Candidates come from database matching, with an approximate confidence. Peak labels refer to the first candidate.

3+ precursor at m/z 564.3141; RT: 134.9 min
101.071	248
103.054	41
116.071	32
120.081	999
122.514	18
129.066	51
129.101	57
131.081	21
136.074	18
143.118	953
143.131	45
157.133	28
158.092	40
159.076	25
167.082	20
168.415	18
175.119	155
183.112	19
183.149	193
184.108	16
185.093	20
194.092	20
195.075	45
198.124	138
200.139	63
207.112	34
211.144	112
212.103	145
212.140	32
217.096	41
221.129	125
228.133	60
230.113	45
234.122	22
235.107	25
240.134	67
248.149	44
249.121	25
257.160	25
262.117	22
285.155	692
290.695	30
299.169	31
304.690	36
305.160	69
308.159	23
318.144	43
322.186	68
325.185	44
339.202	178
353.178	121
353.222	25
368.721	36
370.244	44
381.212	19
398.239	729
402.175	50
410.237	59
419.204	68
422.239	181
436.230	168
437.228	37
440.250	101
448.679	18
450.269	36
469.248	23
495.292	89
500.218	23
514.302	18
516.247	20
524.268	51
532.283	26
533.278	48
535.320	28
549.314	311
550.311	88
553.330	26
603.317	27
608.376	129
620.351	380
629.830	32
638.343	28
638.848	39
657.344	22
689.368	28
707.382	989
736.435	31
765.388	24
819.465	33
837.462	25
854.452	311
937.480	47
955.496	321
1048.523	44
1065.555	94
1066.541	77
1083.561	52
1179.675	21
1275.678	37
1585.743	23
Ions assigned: 101.071: immonium Q | 120.081: immonium F | 131.081: internal SA-CO | 143.118: a1 | 158.092: y1-NH3 | 159.076: internal SA | 175.119: y1 | 183.149: internal LP-CO | 200.139: internal NL-CO | 207.112: internal FS-CO | 211.144: internal LP | 212.103: internal QT-H2O | 217.096: internal FS-H2O | 221.129: internal TF-CO | 228.133: internal NL | 230.113: internal QT | 234.122: internal NF-CO | 235.107: internal FS | 249.121: internal TF | 257.160: a2 | 262.117: internal NF | 285.155: b2 | 299.169: internal ALN | 305.160: y2-NH3 | 322.186: y2 | 325.185: internal NLP | 339.202: internal PIQ | 370.244: a3 | 381.212: b3-NH3 | 398.239: b3 | 419.204: y3-NH3 | 436.230: y3 | 440.250: internal PIQT | 469.248: y8-H2O^2 | 495.292: b4 | 532.283: y4-NH3 | 533.278: y9-H2O^2 | 549.314: y4 | 608.376: b5 | 620.351: y5 | 638.343: y11-H2O^2 | 638.848: y11-H2O^2+i | 689.368: y6-H2O | 707.382: y6 | 736.435: b6 | 819.465: b7-H2O | 854.452: y7 | 937.480: y8-H2O | 955.496: y8 | 1065.555: y9-H2O | 1083.561: y9 | 1275.678: y11-H2O
Assignment: (+57.02)-INLPIQTFSALNFR (more likely than not, 75%)
Precursor neutral mass: 1689.920 Da

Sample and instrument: Source species: Mus musculus. The sample: genotype: wild type; material: bladder; extract: integral membrane fraction (carbonate-extracted); time: adult. Digestion enzyme: trypsin.